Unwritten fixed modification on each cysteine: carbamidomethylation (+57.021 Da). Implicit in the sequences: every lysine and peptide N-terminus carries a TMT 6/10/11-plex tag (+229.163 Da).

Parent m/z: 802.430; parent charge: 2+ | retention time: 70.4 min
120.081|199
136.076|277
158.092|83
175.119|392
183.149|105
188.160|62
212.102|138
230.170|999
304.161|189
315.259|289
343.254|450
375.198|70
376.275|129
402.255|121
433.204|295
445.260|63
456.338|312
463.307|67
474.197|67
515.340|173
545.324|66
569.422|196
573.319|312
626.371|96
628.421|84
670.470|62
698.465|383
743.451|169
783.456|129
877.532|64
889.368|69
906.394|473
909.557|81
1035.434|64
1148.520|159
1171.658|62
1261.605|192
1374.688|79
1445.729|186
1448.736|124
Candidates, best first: {"IILEPNFDEER": 0.99}
Modified residues: only the fixed ones | Theoretical neutral mass: 1602.8456 Da | Bond coverage: 8 of 10 | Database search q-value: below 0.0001 | Measured neutral mass: 1602.845 Da | Stretches of unproven order: P5-N6, F7-D8
Peak identities:
imm F 120.081
y1-NH3 158.092
y1 175.119
internal PN 212.102
intact tag 230.170
y2 304.161
a1 315.259
b1 343.254
y3 433.204
b2 456.338
internal PNFD 474.197
b3 569.422
a4 670.470
b4 698.465
y7-NH3 889.368
y7 906.394
b6 909.557
y8 1035.434
y9 1148.520
b8 1171.658
y10 1261.605

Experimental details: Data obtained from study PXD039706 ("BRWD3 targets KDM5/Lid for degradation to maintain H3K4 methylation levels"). Sample species: Drosophila melanogaster. The sample was digested using trypsin. Recorded with HCD fragmentation (instrument: Orbitrap Fusion).